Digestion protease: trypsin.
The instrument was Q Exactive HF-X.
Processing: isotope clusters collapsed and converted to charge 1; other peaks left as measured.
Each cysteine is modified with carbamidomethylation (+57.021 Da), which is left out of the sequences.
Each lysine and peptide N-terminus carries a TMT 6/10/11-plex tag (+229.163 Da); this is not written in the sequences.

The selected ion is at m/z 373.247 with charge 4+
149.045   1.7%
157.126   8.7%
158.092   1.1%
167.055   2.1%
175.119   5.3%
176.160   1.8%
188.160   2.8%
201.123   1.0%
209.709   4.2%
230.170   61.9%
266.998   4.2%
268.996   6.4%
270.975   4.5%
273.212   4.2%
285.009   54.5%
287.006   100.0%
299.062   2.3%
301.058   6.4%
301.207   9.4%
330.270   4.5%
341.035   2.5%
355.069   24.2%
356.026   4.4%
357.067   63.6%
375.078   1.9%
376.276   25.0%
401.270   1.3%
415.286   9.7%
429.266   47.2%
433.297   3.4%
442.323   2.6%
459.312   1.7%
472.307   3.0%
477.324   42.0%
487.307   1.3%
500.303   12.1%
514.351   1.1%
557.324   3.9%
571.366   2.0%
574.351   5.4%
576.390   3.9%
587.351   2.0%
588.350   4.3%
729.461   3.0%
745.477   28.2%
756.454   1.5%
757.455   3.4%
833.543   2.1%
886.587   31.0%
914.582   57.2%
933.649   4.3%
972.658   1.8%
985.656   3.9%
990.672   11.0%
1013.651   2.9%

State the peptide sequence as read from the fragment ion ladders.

Precursor m/z = 373.247, charge = 4+, neutral mass = 1488.959 Da.

y series, C-terminal end first, starting from the mass of water plus a proton (19.018):
y1 376.276: +357.258 = K(+229.16)
y2 477.324: +101.048 = T
y3 576.390: +99.066 = V
y4 933.649: +357.259 = K(+229.16)
y5 990.672: +57.023 = G
Last y -> MH+ (whole peptide): 499.29 = perhaps N + R, after taking off the terminal +229.16 (order unknown)

b series | from N-terminus | start H+ (1.007):
b1 301.207: +300.200 = A with the terminal +229.16
b 429.266: +128.059 = perhaps Q, or A + G (order unknown)
b 500.303: +71.037 = A
b 557.324: +57.021 = G
b 914.582: +357.258 = K(+229.16)
b 1013.651: +99.069 = V
The whole peptide (MH+ - H2O) lies 458.30 above the last b ion, matching perhaps K(+229.16) + T (order unknown)

That gives A{128.059}AGKVTK; these steps do not settle the rest.

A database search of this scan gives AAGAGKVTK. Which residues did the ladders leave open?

AG weighs 128.059, for the gap of 128.059.
Total: 1488.960 Da calculated, 1488.959 Da from the precursor.

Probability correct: 99%
Marked peaks: 230.170 = tag ion | 273.212 = a1 | 301.207 = b1 | 376.276 = y1 | 401.270 = a3 | 429.266 = b3 | 459.312 = y2-H2O | 472.307 = a4 | 477.324 = y2 | 500.303 = b4 | 557.324 = b5 | 576.390 = y3 | 886.587 = a6 | 914.582 = b6 | 933.649 = y4 | 972.658 = y5-H2O | 985.656 = a7 | 990.672 = y5 | 1013.651 = b7